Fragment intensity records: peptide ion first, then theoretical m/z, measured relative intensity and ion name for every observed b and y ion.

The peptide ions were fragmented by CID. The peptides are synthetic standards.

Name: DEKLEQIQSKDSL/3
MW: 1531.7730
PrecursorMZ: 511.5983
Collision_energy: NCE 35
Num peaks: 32
187.0895 1 b3++
219.1339 2 y2+
245.0768 12 b2+
275.1476 1 y5++
308.1529 2 b5++
334.1609 2 y3+
339.1768 25 y6++
372.1821 34 b6++
373.1718 8 b3+
395.7189 33 y7++
428.7242 76 b7++
459.7482 14 y8++
462.2558 19 y4+
486.2558 7 b4+
492.7535 46 b8++
524.2695 3 y9++
536.2695 9 b9++
549.2878 95 y5+
580.8115 5 y10++
600.3170 4 b10++
615.2985 35 b5+
644.8590 42 y11++
657.8304 12 b11++
677.3464 100 y6+
701.3464 90 b12++
709.3803 6 y12++
743.3570 86 b6+
790.4305 12 y7+
856.4411 18 b7+
918.4891 1 y8+
984.4996 1 b8+
1071.5317 1 b9+

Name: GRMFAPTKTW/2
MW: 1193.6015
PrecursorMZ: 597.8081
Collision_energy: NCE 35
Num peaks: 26
205.0972 7 y1+
214.1299 1 b2+
282.1416 1 b5++
306.1448 30 y2+
316.6738 2 y5++
330.6679 2 b6++
345.1703 1 b3+
352.1923 1 y6++
381.1918 1 b7++
425.7265 1 y7++
434.2398 6 y3+
445.2393 3 b8++
491.2468 2 y8++
492.2387 8 b4+
495.7631 88 b9++
535.2875 5 y4+
563.2759 40 b5+
569.2973 4 y9++
632.3402 15 y5+
660.3286 3 b6+
703.3774 4 y6+
761.3763 32 b7+
850.4457 1 y7+
889.4713 100 b8+
981.4863 2 y8+
990.5189 5 b9+

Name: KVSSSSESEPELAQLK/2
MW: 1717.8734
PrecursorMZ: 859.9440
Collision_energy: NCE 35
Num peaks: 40
260.1969 3 y2+
315.2027 2 b3+
388.2554 5 y3+
396.6903 1 b8++
402.2347 2 b4+
459.2926 13 y4+
461.2116 2 b9++
464.2609 1 y8++
489.2667 3 b5+
572.2982 19 y10++
572.3766 19 y5+
574.2593 2 b11++
576.2988 3 b6+
615.8143 1 y11++
630.8013 4 b12++
659.3303 2 y12++
666.3199 3 b13++
701.4192 2 y6+
705.3414 16 b7+
730.3492 4 b14++
746.3623 4 y14++
786.8912 11 b15++
792.3734 9 b8+
795.8965 7 y15++
798.4720 100 y7+
921.4160 52 b9+
927.5146 16 y8+
1014.5466 39 y9+
1018.4688 1 b10+
1143.5892 14 y10+
1147.5114 19 b11+
1230.6212 21 y11+
1260.5955 17 b12+
1317.6532 14 y12+
1331.6326 15 b13+
1404.6853 12 y13+
1459.6910 14 b14+
1491.7173 36 y14+
1572.7751 7 b15+
1590.7858 9 y15+

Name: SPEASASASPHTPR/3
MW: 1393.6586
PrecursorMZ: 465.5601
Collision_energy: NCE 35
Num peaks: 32
136.5895 1 y2++
175.1190 3 y1+
185.0921 20 b2+
187.1133 1 y3++
255.6428 8 y4++
272.1717 11 y2+
304.1692 17 y5++
314.1347 20 b3+
347.6852 10 y6++
373.2194 8 y3+
383.2037 16 y7++
385.1718 14 b4+
426.7198 34 y8++
472.2038 3 b5+
505.7543 83 y10++
510.2783 7 y4+
511.7305 4 b11++
541.2729 88 y11++
543.2409 5 b6+
562.2543 7 b12++
605.7942 100 y12++
607.3311 29 y5+
630.2729 1 b7+
654.3206 6 y13++
694.3631 7 y6+
701.3101 2 b8+
765.4002 3 y7+
788.3421 4 b9+
852.4323 3 y8+
885.3948 1 b10+
923.4694 1 y9+
1010.5014 1 y10+

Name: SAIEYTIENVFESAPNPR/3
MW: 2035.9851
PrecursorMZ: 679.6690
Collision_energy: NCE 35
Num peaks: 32
242.1373 3 y4++
272.1605 7 b3+
272.1717 7 y2+
321.1719 1 y6++
386.2146 2 y3+
401.2031 4 b4+
459.2274 7 y8++
483.2674 100 y4+
508.7616 2 y9++
554.3045 11 y5+
564.2664 9 b5+
565.7831 7 y10++
630.3044 6 y11++
641.3365 32 y6+
665.3141 7 b6+
737.3702 7 y13++
770.3792 47 y7+
778.3981 38 b7+
818.9019 7 y14++
883.4232 10 y15++
907.4407 6 b8+
917.4476 11 y8+
939.9653 1 y16++
975.4838 2 y17++
1016.5160 1 y9+
1021.4836 3 b9+
1120.5521 11 b10+
1130.5588 1 y10+
1267.6205 2 b11+
1396.6631 1 b12+
1483.6951 1 b13+
1554.7322 1 b14+